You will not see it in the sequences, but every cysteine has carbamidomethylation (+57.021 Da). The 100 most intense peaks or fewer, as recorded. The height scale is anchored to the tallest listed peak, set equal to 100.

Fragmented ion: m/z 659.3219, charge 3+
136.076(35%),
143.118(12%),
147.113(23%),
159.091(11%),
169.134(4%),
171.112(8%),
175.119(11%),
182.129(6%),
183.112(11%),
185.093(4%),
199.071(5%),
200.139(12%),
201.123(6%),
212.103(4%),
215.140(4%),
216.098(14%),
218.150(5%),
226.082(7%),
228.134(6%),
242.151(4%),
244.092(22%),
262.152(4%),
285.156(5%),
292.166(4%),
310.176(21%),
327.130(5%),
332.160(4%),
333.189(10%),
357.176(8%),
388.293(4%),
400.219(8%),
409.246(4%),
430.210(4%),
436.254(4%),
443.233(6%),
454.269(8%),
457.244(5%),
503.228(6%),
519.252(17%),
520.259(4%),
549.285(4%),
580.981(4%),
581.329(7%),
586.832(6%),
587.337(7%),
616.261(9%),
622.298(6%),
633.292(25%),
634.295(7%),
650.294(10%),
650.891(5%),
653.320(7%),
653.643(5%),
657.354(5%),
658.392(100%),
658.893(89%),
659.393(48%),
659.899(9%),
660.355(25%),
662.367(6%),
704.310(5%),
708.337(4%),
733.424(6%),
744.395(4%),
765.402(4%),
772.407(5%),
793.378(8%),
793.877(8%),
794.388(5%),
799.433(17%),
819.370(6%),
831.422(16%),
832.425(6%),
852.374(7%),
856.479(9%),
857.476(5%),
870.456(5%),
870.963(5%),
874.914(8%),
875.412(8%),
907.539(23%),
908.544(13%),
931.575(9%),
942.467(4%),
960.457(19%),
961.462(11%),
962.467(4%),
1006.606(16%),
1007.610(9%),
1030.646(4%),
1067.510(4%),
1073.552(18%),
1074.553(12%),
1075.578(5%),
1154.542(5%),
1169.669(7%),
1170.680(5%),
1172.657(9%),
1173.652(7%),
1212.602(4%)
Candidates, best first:
  QVYGLNFSSKDDADAFAK - 0.90
Precursor error: +5.8 ppm | Explained intensity: 17% | Bond coverage: 10 of 17 | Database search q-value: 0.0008 | Measured neutral mass: 1974.944 Da | Stretches of unproven order: Q1-V2, G4-L5, N6-F7, S9-K10, D11-D14
Annotated peaks: y1 at 147.113, y2 at 218.150, y3 2+ at 183.112, y4 at 436.254, y8 at 852.374, y10 at 1067.510, y11 at 1154.542, y13 2+ at 708.337, y15 2+ at 793.378, y16 2+ at 874.914, b2 at 228.134, y2-NH3 at 201.123, b4-H2O at 430.210, a2 at 200.139, precursor-H2O 3+ at 653.320, precursor-NH3 3+ at 653.643, int(GLN) at 285.156, Y immonium at 136.076, y15 2+ isotope at 793.877, y16 2+ isotope at 875.412
Likely co-fragmented peptide: ALRLPLQDVYK [z=2] - y2 at 310.176, y3 at 409.246, b8 at 907.539, b9 at 1006.606, b10 at 1169.669

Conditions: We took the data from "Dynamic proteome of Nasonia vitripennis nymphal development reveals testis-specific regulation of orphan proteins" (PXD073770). Organism of origin: Nasonia vitripennis. The digest was prepared with trypsin. Note that the instrument was Q Exactive HF.